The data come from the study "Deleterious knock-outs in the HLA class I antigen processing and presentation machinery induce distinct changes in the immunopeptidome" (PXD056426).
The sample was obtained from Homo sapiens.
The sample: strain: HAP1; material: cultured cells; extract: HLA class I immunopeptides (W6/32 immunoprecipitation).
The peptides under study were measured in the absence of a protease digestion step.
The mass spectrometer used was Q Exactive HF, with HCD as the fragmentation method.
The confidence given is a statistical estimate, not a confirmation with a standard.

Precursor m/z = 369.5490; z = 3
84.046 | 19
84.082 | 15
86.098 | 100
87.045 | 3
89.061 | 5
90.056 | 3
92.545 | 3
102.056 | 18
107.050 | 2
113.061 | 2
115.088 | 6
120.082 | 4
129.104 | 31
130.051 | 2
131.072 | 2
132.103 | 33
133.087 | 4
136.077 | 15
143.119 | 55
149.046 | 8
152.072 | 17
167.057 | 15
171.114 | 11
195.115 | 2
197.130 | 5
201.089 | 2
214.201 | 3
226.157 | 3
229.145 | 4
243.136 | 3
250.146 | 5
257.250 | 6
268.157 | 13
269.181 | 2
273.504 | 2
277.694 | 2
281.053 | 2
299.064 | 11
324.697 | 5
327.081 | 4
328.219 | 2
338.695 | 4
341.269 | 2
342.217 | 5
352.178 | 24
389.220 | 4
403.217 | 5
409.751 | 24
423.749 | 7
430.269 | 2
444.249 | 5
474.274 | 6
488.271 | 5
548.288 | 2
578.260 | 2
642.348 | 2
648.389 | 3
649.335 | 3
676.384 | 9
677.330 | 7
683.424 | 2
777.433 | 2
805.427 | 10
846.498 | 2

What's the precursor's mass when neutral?
Evaluating 3 × (m/z − 1.00728) gives 1105.625 Da.

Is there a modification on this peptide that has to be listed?
Modifications to report: none.

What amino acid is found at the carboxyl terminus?
L/I (leucine or isoleucine).

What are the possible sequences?
1. GLKVREYEL: 0.99

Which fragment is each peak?
84.046 → E-18 immonium
84.082 → K-17 immonium
86.098 → L/I immonium
102.056 → E immonium
132.103 → y1
136.077 → Y immonium
143.119 → a2
171.114 → b2
243.136 → y2-18
269.181 → b5-17^2+
277.694 → b5^2+
342.217 → b6^2+
423.749 → b7^2+
488.271 → b8^2+
548.288 → int. VREY
578.260 → int. REYE
683.424 → b6
846.498 → b7

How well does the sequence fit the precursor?
Compared with the calculated m/z (369.5450), the error amounts to +10.8 ppm.